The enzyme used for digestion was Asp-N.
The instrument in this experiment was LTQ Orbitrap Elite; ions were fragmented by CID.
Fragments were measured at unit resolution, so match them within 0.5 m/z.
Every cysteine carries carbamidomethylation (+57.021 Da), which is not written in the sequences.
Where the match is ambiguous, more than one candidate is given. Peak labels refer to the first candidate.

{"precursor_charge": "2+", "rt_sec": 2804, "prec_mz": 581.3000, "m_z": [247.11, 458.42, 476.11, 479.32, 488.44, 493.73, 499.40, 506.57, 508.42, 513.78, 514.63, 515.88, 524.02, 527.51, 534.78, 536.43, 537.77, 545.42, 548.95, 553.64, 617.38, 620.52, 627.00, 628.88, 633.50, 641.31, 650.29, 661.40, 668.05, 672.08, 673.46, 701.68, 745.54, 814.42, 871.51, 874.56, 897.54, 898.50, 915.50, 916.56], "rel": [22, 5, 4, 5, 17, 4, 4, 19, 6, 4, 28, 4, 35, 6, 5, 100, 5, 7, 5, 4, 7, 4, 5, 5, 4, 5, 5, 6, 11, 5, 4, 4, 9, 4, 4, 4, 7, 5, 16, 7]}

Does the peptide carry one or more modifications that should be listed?
None.

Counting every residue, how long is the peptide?
Length: 10 residues.

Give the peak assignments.
247.11 y2 | 617.38 y5 | 745.54 y6 | 874.56 y7 | 488.44 y8²⁺ | 524.02 y9²⁺ | 545.42 b5 | 814.42 b7 | 915.50 b8 | 897.54 b8-H2O | 916.56 b8 iso1

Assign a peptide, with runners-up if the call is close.
DATEKRITPM (confidence 0.99)